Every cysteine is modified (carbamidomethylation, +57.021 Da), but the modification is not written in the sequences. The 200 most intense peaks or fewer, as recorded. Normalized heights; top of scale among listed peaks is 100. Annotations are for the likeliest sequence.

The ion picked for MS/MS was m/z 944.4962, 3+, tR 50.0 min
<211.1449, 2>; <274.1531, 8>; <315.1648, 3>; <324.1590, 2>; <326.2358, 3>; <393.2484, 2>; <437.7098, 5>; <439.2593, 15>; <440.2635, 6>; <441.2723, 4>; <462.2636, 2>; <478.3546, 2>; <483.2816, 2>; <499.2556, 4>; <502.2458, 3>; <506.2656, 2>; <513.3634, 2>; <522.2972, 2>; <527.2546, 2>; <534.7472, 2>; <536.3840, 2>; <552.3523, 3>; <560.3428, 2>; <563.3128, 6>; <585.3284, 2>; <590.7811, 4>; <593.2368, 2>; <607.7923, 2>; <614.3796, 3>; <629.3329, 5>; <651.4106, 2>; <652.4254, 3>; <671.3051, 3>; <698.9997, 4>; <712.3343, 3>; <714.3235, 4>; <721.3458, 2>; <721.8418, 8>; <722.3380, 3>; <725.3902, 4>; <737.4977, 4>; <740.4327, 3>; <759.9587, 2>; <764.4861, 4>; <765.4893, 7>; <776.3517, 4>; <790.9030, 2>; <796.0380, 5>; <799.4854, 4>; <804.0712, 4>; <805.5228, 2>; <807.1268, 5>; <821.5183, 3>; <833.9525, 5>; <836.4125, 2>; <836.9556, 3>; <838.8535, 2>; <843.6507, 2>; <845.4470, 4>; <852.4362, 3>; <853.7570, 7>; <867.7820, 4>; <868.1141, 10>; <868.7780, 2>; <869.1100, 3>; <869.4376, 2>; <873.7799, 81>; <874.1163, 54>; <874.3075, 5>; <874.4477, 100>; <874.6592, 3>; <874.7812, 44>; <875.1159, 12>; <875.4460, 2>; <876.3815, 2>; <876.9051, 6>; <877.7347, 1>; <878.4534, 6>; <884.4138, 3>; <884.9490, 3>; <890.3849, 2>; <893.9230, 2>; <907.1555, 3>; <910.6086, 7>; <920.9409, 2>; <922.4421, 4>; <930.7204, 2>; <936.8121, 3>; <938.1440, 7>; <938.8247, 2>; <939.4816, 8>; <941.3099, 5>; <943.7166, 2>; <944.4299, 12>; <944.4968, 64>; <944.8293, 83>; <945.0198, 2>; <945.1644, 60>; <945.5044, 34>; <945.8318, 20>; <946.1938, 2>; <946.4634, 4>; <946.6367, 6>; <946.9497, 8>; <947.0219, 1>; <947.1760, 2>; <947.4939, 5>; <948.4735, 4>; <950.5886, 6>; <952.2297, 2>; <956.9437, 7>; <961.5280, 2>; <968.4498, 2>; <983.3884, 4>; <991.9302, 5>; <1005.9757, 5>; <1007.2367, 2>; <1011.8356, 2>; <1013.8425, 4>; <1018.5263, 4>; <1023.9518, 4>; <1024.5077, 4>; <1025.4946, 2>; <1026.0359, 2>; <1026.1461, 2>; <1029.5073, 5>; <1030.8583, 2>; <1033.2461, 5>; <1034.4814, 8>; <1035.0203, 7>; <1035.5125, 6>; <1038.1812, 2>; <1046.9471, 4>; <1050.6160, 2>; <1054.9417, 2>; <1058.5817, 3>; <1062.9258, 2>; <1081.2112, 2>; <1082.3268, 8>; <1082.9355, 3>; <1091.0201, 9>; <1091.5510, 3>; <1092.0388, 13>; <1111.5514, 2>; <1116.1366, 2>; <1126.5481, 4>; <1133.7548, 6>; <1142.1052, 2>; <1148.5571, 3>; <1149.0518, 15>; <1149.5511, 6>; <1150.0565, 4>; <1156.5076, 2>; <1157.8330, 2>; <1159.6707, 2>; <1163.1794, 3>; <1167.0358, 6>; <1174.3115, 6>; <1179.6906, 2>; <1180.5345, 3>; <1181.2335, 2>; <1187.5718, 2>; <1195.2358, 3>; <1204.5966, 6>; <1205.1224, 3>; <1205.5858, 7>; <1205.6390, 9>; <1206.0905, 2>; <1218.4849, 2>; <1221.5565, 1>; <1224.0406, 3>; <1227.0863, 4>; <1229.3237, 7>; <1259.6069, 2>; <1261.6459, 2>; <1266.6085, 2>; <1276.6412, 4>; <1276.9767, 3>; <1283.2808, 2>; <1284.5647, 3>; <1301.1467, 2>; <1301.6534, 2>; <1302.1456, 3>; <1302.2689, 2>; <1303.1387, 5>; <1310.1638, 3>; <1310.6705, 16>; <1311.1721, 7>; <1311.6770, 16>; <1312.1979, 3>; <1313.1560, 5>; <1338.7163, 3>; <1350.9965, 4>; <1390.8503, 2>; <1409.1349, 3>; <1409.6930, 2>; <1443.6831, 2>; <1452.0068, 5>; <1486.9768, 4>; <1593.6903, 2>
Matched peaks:
462.2636: y3 +MRR
563.3128: y4 +T
499.2556: y7++ +YRD
1126.5481: y8 +E
721.3458: y12++
948.4735: y16++
1005.9757: y17++ +D
1034.4814: y18++ +G
1091.0201: y19++ +I
1148.5571: y20++ +D
1261.6459: y22++ +LL
1310.1638: y23++ +P
873.7799: y23+++
536.3840: b5
651.4106: b6 +D
764.4861: b7 +I
821.5183: b8 +G
712.3343: y12-H2O++
939.4816: y16-H2O++
1025.4946: y18-H2O++
1301.1467: y23-H2O++
938.8247: precursor-NH3+++
944.4968: precursor+++
874.1163: y23+++ isotope
874.4477: y23+++ 2nd isotope
874.7812: y23+++ 3rd isotope
944.8293: precursor+++ isotope
945.1644: precursor+++ 2nd isotope
945.5044: precursor+++ 3rd isotope
1301.6534: y23-H2O++ isotope
1302.1456: y23-H2O++ 2nd isotope
Assignment: LVPLLDIGDIIIDGGNSEYRDTMRR
Chance of being right: 90%
PTMs: none | Elemental formula: C122H203N35O40S | Theoretical neutral mass: 2830.4647 Da | Error: +0.7 ppm | Explained intensity: 47% | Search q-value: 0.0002

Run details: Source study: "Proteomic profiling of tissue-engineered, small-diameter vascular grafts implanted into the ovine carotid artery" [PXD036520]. Species of origin: Ovis aries. Proteolytic enzyme: trypsin. The data come from timsTOF Pro.